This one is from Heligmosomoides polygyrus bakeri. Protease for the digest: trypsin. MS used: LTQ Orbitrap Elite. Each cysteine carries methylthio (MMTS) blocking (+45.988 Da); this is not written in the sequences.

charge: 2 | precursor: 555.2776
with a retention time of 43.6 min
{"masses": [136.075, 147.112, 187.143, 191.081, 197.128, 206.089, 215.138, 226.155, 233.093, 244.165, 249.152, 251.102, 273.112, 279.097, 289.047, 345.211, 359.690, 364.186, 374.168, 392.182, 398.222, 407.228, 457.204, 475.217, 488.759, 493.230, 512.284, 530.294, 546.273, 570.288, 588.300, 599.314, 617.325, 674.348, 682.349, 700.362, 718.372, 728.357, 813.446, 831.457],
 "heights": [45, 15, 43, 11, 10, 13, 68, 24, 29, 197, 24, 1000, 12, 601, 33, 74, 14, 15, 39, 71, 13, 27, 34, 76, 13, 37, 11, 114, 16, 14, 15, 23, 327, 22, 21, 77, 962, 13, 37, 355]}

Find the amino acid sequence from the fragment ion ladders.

The precursor ion at m/z 555.2776 carries charge 2+, so its neutral mass is 1108.541 Da.

Stepping through the y ions from the C-terminus, beginning from water plus a proton (19.018):
y1 147.112: +128.094 = K
y2 244.165: +97.053 = P
y3 345.211: +101.046 = T
y5 530.294: +185.083 = maybe A + N, or G + Q; order not shown
y6 617.325: +87.031 = S
y7 718.372: +101.047 = T
y8 831.457: +113.085 = L/I
Taking the last y ion from MH+ leaves 278.09 = maybe D + Y, or F + M, or M + M(+15.99); order not shown

From a start of one proton (1.007), the b ions read from the N-terminal end:
b2 279.097: +278.090 = maybe D + Y, or F + M, or M + M(+15.99); order not shown
b3 392.182: +113.085 = L/I
b4 493.230: +101.048 = T

Partial sequence: [278.090 Da]LTS[185.083 Da]TPK. Each L may be isoleucine.

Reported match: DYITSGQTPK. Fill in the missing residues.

- DY: calculated 278.090, observed 278.090
- GQ: calculated 185.080, observed 185.083
Its calculated mass is 1108.540 Da, and the precursor gives 1108.541.

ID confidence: 99%
Interpreted peaks:
251.102: a2
718.372: y7
279.097: b2
831.457: y8
617.325: y6
244.165: y2
530.294: y5
700.362: y7-18
475.217: b4-18
345.211: y3
392.182: b3
215.138: IT internal
136.075: immonium Y
187.143: IT-28 internal
374.168: b3-18
493.230: b4
813.446: y8-18
407.228: y8-18^2
226.155: y2-18
599.314: y6-18
546.273: precursor-18^2
364.186: a3
147.112: y1
359.690: y7^2
488.759: y9-18^2
512.284: y5-18
197.128: IT-18 internal